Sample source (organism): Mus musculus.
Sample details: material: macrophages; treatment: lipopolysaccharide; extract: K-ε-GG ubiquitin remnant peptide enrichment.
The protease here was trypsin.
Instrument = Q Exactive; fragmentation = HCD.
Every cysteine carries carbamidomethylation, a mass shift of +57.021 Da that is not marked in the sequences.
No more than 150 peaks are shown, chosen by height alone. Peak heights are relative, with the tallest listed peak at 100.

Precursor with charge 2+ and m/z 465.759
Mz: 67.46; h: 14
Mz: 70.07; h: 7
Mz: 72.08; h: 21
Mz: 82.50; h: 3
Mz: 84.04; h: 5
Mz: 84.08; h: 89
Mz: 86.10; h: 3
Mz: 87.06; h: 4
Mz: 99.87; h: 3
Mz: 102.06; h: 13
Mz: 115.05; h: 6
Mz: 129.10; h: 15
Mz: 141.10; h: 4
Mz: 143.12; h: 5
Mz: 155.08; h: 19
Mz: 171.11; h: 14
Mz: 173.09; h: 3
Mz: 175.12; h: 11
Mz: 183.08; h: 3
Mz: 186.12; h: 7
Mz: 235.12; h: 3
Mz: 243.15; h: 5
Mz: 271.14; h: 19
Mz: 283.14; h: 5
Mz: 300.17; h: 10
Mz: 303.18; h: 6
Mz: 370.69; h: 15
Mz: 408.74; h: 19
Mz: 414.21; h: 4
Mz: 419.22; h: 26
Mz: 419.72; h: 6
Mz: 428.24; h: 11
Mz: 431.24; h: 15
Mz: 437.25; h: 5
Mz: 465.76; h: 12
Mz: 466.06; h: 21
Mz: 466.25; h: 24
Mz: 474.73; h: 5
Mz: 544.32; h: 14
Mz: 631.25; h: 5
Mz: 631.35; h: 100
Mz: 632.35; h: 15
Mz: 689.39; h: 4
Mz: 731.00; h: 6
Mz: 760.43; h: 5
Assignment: GK[GG]SIQQR
Chance of being right: 50%
Alternatives: GK[GG]SLQQR (prob. 50%)
Measured neutral mass: 929.503 Da
Peak identities (first sequence): 84.04: imm Q-NH3; 86.10: imm L/I; 175.12: y1; 283.14: b2-NH3; 300.17: b2; 303.18: y2; 414.21: y3-NH3; 428.24: y6-H2O 2+; 431.24: y3; 437.25: y6 2+; 465.76: parent 2+; 544.32: y4; 631.35: y5; 632.35: y5 iso1